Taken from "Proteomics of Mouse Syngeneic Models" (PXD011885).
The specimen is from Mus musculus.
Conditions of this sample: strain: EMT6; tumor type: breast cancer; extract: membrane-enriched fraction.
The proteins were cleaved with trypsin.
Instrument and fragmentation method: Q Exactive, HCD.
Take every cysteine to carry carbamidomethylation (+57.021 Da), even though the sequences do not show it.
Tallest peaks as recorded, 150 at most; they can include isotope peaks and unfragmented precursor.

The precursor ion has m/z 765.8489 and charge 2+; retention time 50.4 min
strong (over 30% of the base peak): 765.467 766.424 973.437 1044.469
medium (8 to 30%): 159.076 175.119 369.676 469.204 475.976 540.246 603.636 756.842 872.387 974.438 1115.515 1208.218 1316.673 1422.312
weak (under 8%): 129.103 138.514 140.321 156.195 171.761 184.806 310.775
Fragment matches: 175.119 = y1 +R | 872.387 = y7 | 973.437 = y8 +T | 1044.469 = y9 +A | 1115.515 = y10 +A | 159.076 = b2 +GT | 469.204 = b6-18 | 540.246 = b7-18 | 756.842 = precursor-18^2+ | 974.438 = y8 13C
Possible identities:
- GTEGAAATSSSCLYR (prob. 0.90)
Theoretical neutral mass: 1529.6780 Da
Matched intensity: 41%
Backbone bonds with an ion: 6 of 14
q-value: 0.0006
Protein match: Protein ARV1 (Arv1, Q9D0U9)
Protein positions: 14-28
Species: Mus musculus
Order taken from the database: G1-T2, E3-A5, S9-Y14